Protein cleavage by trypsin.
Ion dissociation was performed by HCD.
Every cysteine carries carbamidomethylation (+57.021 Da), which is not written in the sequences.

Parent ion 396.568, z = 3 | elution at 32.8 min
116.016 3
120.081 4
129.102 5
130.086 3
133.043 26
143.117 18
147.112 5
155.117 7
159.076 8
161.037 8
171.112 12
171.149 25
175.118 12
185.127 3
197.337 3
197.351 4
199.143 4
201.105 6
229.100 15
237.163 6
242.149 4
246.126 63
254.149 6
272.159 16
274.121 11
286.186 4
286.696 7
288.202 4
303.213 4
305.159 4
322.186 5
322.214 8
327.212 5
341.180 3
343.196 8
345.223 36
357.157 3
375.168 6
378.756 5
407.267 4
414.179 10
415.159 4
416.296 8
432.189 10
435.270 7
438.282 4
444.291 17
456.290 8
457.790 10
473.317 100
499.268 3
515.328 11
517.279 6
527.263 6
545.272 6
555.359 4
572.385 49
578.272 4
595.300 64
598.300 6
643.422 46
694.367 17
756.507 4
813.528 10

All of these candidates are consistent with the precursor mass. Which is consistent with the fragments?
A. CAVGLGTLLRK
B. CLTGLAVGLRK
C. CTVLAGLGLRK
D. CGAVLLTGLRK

Selected: B, CLTGLAVGLRK. b and y ions matched: 3 for A, 18 for B, 8 for C and 5 for D.

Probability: 0.99
Assigned peaks:
mz,ion
129.102,y1-H2O
130.086,y1-NH3
133.043,a1
143.117,int(GL-CO)
147.112,y1
159.076,int(TG)
171.112,int(GL)
185.127,int(LA)
237.163,y4²⁺
242.149,int(GLA)
246.126,a2
254.149,int(LTG-H2O)
272.159,int(LTG)
274.121,b2
286.186,y2-NH3
286.696,y5²⁺
303.213,y2
322.214,y6²⁺
327.212,int(GLR)
343.196,int(TGLA)
357.157,b3-H2O
375.168,b3
378.756,y7²⁺
407.267,y8²⁺
414.179,b4-H2O
416.296,y3
432.189,b4
456.290,y4-NH3
457.790,y9²⁺
473.317,y4
517.279,a5
527.263,b5-H2O
545.272,b5
555.359,y5-NH3
572.385,y5
598.300,b6-H2O
643.422,y6
756.507,y7
813.528,y8